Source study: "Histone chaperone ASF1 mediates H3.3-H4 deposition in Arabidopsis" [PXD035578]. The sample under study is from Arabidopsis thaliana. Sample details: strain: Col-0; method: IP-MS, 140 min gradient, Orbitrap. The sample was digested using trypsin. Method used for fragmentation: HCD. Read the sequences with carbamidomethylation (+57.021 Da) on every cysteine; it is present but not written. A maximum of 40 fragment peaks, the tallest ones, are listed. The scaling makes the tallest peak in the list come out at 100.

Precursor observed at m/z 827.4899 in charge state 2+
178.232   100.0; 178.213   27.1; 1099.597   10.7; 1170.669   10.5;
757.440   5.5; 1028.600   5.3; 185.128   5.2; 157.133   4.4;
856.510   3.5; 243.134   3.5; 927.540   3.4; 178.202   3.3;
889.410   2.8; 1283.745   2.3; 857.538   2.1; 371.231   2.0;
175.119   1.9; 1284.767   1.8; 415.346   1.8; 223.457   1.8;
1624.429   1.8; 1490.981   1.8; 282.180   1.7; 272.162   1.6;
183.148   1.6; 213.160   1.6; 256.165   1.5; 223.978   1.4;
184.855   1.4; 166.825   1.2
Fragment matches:
175.119,y1 +R
757.440,y7
856.510,y8 +V
927.540,y9 +A
1028.600,y10 +T
1170.669,y12 +AA
1283.745,y13 +I
213.160,b2 +IV
371.231,b4 +SA
282.180,b3-H2O
Peptide call: IVSAIAATAVPALVMAR
Confidence: near certain
Modified residues: none; Formula: C74H132N20O20S; Calculated monoisotopic mass: 1652.9647 Da; Precursor error: +0.3 ppm; Intensity explained: 18%; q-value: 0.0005; Precursor neutral mass: 1652.965 Da; Peptide ends: one end was not made by the enzyme